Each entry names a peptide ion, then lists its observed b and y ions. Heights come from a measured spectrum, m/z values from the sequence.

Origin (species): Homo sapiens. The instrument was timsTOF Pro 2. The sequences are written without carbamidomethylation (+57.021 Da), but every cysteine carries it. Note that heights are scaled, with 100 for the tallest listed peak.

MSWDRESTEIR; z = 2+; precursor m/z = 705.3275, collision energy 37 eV
	1235.536,38 = b10
	1191.575,47 = y9
	1122.452,62 = b9
	734.368,100 = y6
	676.287,83 = b5
	605.325,96 = y5
	520.186,78 = b4
	518.293,68 = y4
	417.246,54 = y3
	288.203,94 = y2

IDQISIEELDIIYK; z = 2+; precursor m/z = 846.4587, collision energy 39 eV
	1578.826,22 = y13
	1335.741,10 = y11
	1222.656,42 = y10
	1156.573,38 = b10
	1135.625,21 = y9
	1022.540,37 = y8
	928.462,19 = b8
	893.498,18 = y7
	799.420,17 = b7
	764.455,17 = y6
	670.377,18 = b6
	651.371,29 = y5
	557.293,34 = b5
	536.344,30 = y4
	470.261,38 = b4
	423.260,29 = y3
	357.177,100 = b3
	310.176,22 = y2

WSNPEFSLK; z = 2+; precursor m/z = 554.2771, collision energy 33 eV
	961.441,23 = b8
	921.468,66 = y8
	834.436,52 = y7
	720.393,88 = y6
	623.340,68 = y5
	494.297,54 = y4
	347.229,95 = y3
	274.119,100 = b2

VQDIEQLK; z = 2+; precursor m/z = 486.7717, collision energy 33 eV
	873.468,26 = y7
	745.409,100 = y6
	630.382,67 = y5
	517.298,80 = y4
	388.255,21 = y3
	343.161,36 = b3
	260.197,74 = y2

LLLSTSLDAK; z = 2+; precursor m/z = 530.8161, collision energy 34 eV
	834.457,69 = y8
	721.373,55 = y7
	634.341,62 = y6
	533.293,100 = y5
	333.177,26 = y3

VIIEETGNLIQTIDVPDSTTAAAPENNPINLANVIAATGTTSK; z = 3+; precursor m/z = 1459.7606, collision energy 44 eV
	1638.895,58 = b15
	1539.826,71 = b14
	1533.783,52 = y31++
	1477.241,85 = y30++
	1424.800,81 = b13
	1370.193,49 = y28++
	1311.715,69 = b12
	1210.668,54 = b11
	1170.114,96 = y24++
	1133.616,27 = y12
	1119.590,64 = y23++
	1082.609,41 = b10
	1062.579,54 = y11
	1048.553,79 = y21++
	1013.034,85 = y20++
	849.468,66 = y9
	785.944,61 = y16++
	736.384,52 = y8
	665.346,98 = y7
	594.309,49 = y6
	493.262,83 = y5
	436.240,100 = y4

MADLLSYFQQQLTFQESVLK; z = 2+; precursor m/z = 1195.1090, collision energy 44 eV
	1320.716,25 = y11
	1197.561,29 = b10
	1069.502,29 = b9
	951.515,23 = y8
	941.444,20 = b8
	850.467,29 = y7
	544.280,57 = b5
	446.297,100 = y4
	359.265,55 = y3